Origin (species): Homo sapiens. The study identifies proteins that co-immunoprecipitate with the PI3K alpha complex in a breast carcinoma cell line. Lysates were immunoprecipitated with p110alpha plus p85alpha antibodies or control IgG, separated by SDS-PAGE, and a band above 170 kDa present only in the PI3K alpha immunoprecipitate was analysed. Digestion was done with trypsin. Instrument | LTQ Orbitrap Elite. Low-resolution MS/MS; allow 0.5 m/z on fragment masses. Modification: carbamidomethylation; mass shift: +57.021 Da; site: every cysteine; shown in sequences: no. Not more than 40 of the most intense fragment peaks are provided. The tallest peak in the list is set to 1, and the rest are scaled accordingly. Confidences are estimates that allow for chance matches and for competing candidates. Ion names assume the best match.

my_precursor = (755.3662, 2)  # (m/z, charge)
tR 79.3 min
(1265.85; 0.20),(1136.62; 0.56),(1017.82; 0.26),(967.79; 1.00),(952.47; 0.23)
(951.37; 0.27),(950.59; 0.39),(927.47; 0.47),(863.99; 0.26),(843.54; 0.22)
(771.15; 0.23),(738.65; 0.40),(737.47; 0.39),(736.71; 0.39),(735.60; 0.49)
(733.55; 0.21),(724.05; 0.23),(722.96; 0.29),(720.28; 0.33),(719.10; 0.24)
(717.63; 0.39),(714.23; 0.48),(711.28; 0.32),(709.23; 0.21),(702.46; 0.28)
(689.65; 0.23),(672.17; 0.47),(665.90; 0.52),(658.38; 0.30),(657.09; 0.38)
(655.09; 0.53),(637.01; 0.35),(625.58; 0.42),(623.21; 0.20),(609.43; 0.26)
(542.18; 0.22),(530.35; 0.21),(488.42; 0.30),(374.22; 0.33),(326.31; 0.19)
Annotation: 488.42 y4 | 950.59 y8 | 1136.62 y10 | 625.58 y11^2 | 374.22 b3
Proposed sequence: M(ox)LLSVM(ox)EGELEAR
ID confidence: fairly confident, 90%
Formula: C62H108N16O23S2 | Calculated mass: 1508.7215 Da | Share of listed intensity explained: 15% | Cleavages seen: 4 of 12 | Source protein: Cortactin-binding protein 2 (CTTNBP2, Q8WZ74) | Order not fixed by the main ion series: M1-L2, S4-V5, M6-E9, L10-R13